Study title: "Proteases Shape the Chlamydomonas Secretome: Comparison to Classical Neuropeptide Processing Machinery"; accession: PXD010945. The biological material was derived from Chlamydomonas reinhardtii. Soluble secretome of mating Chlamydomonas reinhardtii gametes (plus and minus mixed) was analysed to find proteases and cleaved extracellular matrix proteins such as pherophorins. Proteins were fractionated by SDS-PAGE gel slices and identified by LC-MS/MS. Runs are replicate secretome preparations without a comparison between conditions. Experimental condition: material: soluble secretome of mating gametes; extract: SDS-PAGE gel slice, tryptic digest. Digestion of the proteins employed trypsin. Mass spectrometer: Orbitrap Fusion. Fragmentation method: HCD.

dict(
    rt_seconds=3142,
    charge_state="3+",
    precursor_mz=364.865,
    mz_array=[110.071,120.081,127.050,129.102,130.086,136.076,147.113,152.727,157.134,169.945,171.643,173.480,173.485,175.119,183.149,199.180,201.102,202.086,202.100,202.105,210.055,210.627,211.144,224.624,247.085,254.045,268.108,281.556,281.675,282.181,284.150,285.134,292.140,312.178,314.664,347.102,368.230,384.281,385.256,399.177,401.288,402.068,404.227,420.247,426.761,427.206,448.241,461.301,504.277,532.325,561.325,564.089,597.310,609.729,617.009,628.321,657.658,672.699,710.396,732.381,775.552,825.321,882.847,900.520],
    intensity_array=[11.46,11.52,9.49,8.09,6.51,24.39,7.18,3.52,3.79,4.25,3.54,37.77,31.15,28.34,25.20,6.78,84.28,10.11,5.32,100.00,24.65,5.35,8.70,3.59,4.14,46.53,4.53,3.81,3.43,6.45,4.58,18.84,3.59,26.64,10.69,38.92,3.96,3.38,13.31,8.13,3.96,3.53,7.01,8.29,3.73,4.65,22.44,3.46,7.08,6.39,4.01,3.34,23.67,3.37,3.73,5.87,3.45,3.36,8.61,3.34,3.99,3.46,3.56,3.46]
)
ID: GDLPIAVDHR (prob. 90%)
Chemical formula: C47H77N15O15; Backbone bonds with an ion: 6 of 9; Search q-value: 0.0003; Protein match: Parkin-co-regulated gene product (PACRG, B1B601); Protein positions: 128-137; Neutral mass: 1091.573 Da; Order taken from the database: G1-L3, A6-V7
Assigned peaks:
175.119	y1
312.178	y2
597.310	y5
110.071	immonium H
710.396	y6
404.227	y7^2
427.206	y3